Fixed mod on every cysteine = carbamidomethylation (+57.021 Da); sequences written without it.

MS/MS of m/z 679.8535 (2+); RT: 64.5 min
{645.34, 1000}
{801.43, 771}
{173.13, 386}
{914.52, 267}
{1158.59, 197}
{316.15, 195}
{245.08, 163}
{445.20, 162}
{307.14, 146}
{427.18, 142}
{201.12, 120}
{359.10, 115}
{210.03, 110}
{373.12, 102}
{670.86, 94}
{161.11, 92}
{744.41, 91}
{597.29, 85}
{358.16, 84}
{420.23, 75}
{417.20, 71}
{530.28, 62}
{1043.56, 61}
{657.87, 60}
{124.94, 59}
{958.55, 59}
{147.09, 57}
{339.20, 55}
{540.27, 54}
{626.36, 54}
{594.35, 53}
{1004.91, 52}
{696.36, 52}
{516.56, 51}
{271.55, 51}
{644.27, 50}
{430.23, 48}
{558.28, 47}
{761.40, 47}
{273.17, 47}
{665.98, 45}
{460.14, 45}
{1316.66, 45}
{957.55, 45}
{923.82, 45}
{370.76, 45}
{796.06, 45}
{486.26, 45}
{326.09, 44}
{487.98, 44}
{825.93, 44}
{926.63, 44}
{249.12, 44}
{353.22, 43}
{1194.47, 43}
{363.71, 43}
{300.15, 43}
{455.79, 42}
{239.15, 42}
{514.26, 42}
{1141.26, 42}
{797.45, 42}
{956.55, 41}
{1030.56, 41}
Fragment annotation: 173.13 is a2, 201.12 is b2, 245.08 is internal-DE, 300.15 is internal-ELG, 307.14 is y2, 316.15 is b3, 339.20 is internal-PQI, 358.16 is internal-IDE, 417.20 is a4, 420.23 is y3, 427.18 is b4-H2O, 445.20 is b4, 530.28 is a5, 540.27 is b5-H2O, 558.28 is b5, 597.29 is b6-H2O, 645.34 is y5, 696.36 is b7-H2O, 744.41 is y6, 801.43 is y7, 914.52 is y8, 1043.56 is y9, 1158.59 is y10
Best candidate: SIDELGVPQICK
Assignment confidence: 99%
Modified residues: only the fixed ones
Monoisotopic mass: 1357.6912 Da
Precursor mass error: +1.0 ppm
Observed mass: 1357.692 Da
Residues whose order the peaks leave open: S1-I2, P8-Q9, C11-K12

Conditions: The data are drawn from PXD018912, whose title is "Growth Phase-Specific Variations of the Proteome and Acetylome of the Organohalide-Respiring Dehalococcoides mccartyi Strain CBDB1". Origin (species): Dehalococcoides mccartyi CBDB1. Recorded for this sample: strain: CBDB1; material: cells; medium: carbonate-buffered synthetic medium with acetate, hydrogen and 1,2,3-trichlorobenzene. Proteins were digested with trypsin.